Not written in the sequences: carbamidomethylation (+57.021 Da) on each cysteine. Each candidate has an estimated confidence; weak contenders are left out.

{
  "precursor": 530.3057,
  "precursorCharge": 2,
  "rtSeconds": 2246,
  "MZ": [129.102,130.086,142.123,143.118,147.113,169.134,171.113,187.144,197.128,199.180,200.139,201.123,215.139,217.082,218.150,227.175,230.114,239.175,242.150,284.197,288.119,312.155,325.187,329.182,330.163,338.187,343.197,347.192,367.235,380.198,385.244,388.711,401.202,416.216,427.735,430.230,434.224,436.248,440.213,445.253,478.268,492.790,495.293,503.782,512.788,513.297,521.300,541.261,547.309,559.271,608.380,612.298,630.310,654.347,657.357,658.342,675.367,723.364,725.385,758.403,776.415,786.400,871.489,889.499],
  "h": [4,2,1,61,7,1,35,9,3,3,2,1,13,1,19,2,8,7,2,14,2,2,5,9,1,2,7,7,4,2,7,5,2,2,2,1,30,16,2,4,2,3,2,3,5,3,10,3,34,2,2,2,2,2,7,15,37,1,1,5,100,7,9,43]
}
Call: GLLTQLSEAK (0.99)
Formula: C46H82N12O16 | Error: -0.3 ppm | Order not shown by the fragments: G1-L2
Fragment annotation: 129.102 [y1-H2O], 130.086 [y1-NH3], 143.118 [a2], 147.113 [y1], 171.113 [b2], 187.144 [int LT-CO], 197.128 [int LT-H2O], 199.180 [int LL-CO], 200.139 [y2-H2O], 201.123 [y2-NH3], 215.139 [int LT], 217.082 [int SE], 218.150 [y2], 227.175 [int LL], 230.114 [int TQ], 242.150 [int QL], 284.197 [b3], 288.119 [int SEA], 325.187 [int LTQ-H2O], 329.182 [y3-H2O], 330.163 [y3-NH3], 338.187 [y6++], 343.197 [int LTQ], 347.192 [y3], 367.235 [b4-H2O], 380.198 [y7-NH3++], 385.244 [b4], 388.711 [y7++], 401.202 [int LSEA], 416.216 [y4-H2O], 430.230 [int TQLS], 434.224 [y4], 436.248 [y8-H2O++], 445.253 [y8++], 492.790 [y9-H2O++], 495.293 [b5-H2O], 521.300 [precursor-H2O++], 547.309 [y5], 608.380 [b6-H2O], 657.357 [y6-H2O], 658.342 [y6-NH3], 675.367 [y6], 758.403 [y7-H2O], 776.415 [y7], 871.489 [y8-H2O], 889.499 [y8]

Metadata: Experimental condition: run type: standard. Fragment ions were generated by HCD. The sample consists of synthetic peptides.